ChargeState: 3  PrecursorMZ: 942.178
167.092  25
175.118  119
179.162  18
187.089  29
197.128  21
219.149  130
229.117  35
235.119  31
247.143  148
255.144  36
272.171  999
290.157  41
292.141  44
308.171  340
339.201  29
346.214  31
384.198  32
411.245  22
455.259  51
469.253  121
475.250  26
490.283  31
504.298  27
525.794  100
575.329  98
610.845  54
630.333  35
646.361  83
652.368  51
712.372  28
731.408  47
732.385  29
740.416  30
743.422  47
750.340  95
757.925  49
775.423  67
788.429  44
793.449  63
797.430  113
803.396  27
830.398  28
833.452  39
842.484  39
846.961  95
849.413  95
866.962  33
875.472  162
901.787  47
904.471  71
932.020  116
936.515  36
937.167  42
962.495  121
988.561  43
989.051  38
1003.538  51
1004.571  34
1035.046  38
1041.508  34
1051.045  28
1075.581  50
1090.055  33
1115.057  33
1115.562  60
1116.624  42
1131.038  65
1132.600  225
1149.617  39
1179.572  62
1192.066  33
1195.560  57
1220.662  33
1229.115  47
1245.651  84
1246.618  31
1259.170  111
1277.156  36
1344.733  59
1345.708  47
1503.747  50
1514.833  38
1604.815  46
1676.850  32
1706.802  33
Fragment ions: {"175.12": "y1", "272.17": "y2", "750.34": "y6", "849.41": "y7", "962.50": "y8", "1075.58": "y9", "1132.60": "y10", "1345.71": "y12", "1604.82": "y15", "1259.17": "y23(2+)", "308.17": "b3", "646.36": "b6", "743.42": "b7", "469.25": "b8(2+)", "525.79": "b9(2+)", "575.33": "b10(2+)", "610.85": "b11(2+)", "740.42": "b14(2+)", "797.43": "b15(2+)", "846.96": "b16(2+)", "875.47": "b17(2+)", "932.02": "b18(2+)", "988.56": "b19(2+)", "1277.16": "b24(2+)", "255.14": "y2-NH3", "1115.56": "y10-NH3", "290.16": "b3-H2O", "652.37": "b12-H2O(2+)", "731.41": "b14-H2O(2+)", "788.43": "b15-H2O(2+)", "866.96": "b17-NH3(2+)", "936.52": "precursor-NH3(3+)", "235.12": "internal-HP", "292.14": "internal-PH(+57.02)", "339.20": "internal-PLQ", "630.33": "internal-PLQPH(+57.02)"}
First choice: VAHPLQPH(+57.02)LVATGTNVGIIVSEFDPR
Conf.: 90%
Other candidates: -
PTMs: carbamidomethylation on H8 | Molecular formula: C127H202N36O37 | Intensity explained: 64% | Cleavages seen: 16 of 25 | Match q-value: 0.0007

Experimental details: Organism(s): Arabidopsis thaliana. Peptides were produced with trypsin as the protease.